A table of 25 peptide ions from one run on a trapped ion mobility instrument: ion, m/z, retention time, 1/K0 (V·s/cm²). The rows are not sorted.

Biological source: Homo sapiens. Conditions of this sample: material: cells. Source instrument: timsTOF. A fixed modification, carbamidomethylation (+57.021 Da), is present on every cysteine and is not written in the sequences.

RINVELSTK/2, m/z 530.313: 18.4 min, 1/K0 0.868
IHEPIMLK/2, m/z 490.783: 26.5 min, 1/K0 0.869
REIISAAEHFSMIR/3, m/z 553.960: 41.7 min, 1/K0 0.875
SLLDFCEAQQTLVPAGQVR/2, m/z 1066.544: 70.8 min, 1/K0 1.214
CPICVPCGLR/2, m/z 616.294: 40.3 min, 1/K0 0.937
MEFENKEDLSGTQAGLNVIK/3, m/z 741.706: 47.0 min, 1/K0 1.036
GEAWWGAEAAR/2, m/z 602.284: 41.5 min, 1/K0 0.897
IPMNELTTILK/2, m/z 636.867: 67.3 min, 1/K0 0.956
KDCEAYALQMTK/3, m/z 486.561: 24.7 min, 1/K0 0.800
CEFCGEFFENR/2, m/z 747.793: 48.4 min, 1/K0 0.994
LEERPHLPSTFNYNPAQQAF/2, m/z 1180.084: 57.6 min, 1/K0 1.269
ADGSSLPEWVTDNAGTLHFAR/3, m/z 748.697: 67.2 min, 1/K0 0.990
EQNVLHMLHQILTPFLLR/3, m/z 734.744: 89.2 min, 1/K0 0.950
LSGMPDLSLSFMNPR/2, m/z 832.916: 78.5 min, 1/K0 1.082
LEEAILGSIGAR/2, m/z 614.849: 51.3 min, 1/K0 0.933
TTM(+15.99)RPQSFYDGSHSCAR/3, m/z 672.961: 10.7 min, 1/K0 0.939
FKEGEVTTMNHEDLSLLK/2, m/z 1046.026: 42.0 min, 1/K0 1.217
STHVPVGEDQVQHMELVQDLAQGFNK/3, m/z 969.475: 63.5 min, 1/K0 1.033
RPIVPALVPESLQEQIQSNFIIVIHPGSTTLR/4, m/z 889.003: 84.9 min, 1/K0 1.029
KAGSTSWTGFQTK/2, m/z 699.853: 22.5 min, 1/K0 0.991
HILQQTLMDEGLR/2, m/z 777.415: 43.2 min, 1/K0 1.068
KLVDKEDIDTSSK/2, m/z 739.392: 9.3 min, 1/K0 0.999
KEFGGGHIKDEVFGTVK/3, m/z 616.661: 28.2 min, 1/K0 0.877
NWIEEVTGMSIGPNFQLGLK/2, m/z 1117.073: 88.0 min, 1/K0 1.228
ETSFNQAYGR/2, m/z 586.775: 17.0 min, 1/K0 0.892